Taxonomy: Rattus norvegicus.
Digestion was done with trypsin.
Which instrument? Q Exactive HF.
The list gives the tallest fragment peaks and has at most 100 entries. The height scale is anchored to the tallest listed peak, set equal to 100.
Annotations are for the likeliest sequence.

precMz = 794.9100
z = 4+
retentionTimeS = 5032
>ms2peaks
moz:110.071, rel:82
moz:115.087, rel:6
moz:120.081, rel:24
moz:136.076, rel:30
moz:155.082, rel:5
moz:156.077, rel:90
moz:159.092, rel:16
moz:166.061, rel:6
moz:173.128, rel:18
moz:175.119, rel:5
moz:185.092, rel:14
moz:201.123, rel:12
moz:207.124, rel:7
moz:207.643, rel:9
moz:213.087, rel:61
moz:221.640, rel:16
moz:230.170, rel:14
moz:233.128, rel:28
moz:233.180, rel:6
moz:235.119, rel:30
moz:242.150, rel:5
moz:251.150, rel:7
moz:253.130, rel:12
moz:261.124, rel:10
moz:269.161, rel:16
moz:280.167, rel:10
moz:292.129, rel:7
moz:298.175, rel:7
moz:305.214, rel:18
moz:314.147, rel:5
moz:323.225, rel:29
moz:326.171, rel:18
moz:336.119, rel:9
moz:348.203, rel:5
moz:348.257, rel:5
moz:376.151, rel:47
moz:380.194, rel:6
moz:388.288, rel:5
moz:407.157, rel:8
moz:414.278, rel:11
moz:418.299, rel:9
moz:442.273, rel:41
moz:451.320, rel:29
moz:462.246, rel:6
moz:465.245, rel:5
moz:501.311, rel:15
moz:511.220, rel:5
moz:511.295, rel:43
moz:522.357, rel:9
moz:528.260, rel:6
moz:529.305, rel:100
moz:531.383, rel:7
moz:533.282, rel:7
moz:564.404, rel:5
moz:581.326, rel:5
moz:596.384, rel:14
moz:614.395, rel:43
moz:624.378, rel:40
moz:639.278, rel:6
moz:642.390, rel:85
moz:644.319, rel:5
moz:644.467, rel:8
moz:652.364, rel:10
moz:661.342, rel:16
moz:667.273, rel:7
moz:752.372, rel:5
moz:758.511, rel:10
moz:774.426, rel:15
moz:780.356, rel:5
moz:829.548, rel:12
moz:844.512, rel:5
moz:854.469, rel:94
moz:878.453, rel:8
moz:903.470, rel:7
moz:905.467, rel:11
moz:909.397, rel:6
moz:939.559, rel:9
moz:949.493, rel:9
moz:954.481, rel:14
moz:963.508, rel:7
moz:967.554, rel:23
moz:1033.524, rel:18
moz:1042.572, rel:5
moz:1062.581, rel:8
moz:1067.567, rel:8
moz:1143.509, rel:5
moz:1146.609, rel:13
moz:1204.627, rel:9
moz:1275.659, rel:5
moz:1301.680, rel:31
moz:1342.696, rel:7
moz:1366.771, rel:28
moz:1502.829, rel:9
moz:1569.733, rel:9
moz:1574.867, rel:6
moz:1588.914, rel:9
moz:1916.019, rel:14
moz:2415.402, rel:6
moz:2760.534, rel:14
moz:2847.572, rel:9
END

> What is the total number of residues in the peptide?
Residue count: 25.

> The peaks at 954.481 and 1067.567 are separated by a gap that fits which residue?
That is a gap of 113.086, so it matches leucine or isoleucine (L/I) (residue mass 113.084).

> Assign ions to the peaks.
110.071 imm H
136.076 imm Y
156.077 y1
173.128 internal-SL-CO
185.092 internal-PD-CO
201.123 internal-SL
207.124 internal-PH-CO
213.087 internal-PD
221.640 b1²⁺
233.128 internal-PY-CO
235.119 internal-PH
242.150 internal-QI
251.150 y2-H2O
261.124 internal-PY
269.161 y2
280.167 internal-SLP-H2O
292.129 internal-YGA
298.175 internal-SLP
305.214 cleaved tag
314.147 internal-NAQ
326.171 internal-LPD
336.119 internal-DYG
348.203 internal-PHI
376.151 internal-PYD
380.194 y3-NH3
407.157 internal-DYGA
414.278 a1
442.273 b1
462.246 internal-PHIN
501.311 a2
511.295 b2-H2O
528.260 y4
529.305 b2
533.282 internal-PHINA
614.395 a3
624.378 b3-H2O
642.390 b3
661.342 internal-PHINAQ
667.273 internal-PYDYGA
752.372 y6-NH3
854.469 b5
939.559 a6
954.481 y8
967.554 b6
1067.567 y9
1204.627 y10
1301.680 y11
1342.696 b9

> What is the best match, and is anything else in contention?
[TMTpro]-HSLPDLPYDYGALEPHINAQIMQLH
Assignment confidence: almost certain, 99%
Next best: nothing close